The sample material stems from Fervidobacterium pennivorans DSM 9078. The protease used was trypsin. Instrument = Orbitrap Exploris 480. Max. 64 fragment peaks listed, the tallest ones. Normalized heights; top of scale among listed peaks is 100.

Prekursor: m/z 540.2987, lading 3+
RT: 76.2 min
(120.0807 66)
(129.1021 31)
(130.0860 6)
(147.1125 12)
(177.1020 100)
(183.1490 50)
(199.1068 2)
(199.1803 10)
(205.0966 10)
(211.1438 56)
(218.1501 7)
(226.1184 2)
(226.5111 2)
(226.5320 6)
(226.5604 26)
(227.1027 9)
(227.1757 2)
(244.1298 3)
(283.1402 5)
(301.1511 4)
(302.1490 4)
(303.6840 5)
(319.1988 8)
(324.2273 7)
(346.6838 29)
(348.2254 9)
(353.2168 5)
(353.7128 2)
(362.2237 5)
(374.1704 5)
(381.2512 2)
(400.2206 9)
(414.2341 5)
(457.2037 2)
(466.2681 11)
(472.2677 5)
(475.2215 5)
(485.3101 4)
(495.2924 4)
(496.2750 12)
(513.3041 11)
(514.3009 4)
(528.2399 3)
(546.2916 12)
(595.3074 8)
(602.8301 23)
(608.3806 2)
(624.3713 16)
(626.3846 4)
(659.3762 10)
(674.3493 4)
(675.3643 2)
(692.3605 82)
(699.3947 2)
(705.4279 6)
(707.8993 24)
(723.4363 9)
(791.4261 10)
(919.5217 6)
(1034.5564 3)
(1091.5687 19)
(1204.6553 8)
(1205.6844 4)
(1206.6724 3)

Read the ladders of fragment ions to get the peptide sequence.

Precursor: m/z 540.2987; charge: 3+; neutral mass: 1617.874 Da.

Take water plus a proton (19.018) as the start and read the y series from the C-terminus:
y1 147.1125: +128.0947 = K
y2 218.1501: +71.0376 = A
y3 319.1988: +101.0487 = T
y4 466.2681: +147.0693 = F
y5 595.3074: +129.0393 = E
y6 692.3605: +97.0531 = P
y7 791.4261: +99.0656 = V
y8 919.5217: +128.0956 = K
y9 1034.5564: +115.0347 = D
y10 1091.5687: +57.0123 = G
y11 1204.6553: +113.0866 = L/I
MH+ exceeds the last y ion by 414.23, corresponding to an unread stretch

Here is the b series, read from the N-terminus and starting from a proton (1.007):
b2 205.0966: +204.0893 = a mass that would fit F + G
b3 302.1490: +97.0524 = P

From b 302.1490, y 1204.6553 and the neutral mass: 113.08 = L/I

Sequence with mass gaps: [204.0893 Da]PLLGDKVPEFTAK. Leu and Ile weigh the same, so both are written L.

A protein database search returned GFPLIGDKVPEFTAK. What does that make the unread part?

204.0893 Da is GF, whose residues add up to 204.090.
The peptide's calculated mass is 1617.877 Da.

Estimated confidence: firm
Peak assignments: y1 (147.1125), y2 (218.1501), y3 (319.1988), y4 (466.2681), y5 (595.3074), y6 (692.3605), y6++ (346.6838), y7 (791.4261), y8 (919.5217), y9 (1034.5564), y10 (1091.5687), y10++ (546.2916), y11 (1204.6553), y11++ (602.8301), y12++ (659.3762), y13++ (707.8993), y13+++ (472.2677), b2 (205.0966), b3 (302.1490), y1-H2O (129.1021), y1-NH3 (130.0860), y6-H2O (674.3493), y13-NH3++ (699.3947), a2 (177.1020), int PL-CO (183.1490), int PE-CO (199.1068), int LI-CO (199.1803), int PL (211.1438), int PE (227.1027), int LI (227.1757), int DK (244.1298), int GDK (301.1511), int PLI (324.2273), int PEF (374.1704), int PLIG (381.2512), int GDKV (400.2206), int IGDK (414.2341), int PEFT (475.2215), int PLIGD (496.2750), int PLIGDK (624.3713), imm F (120.0807)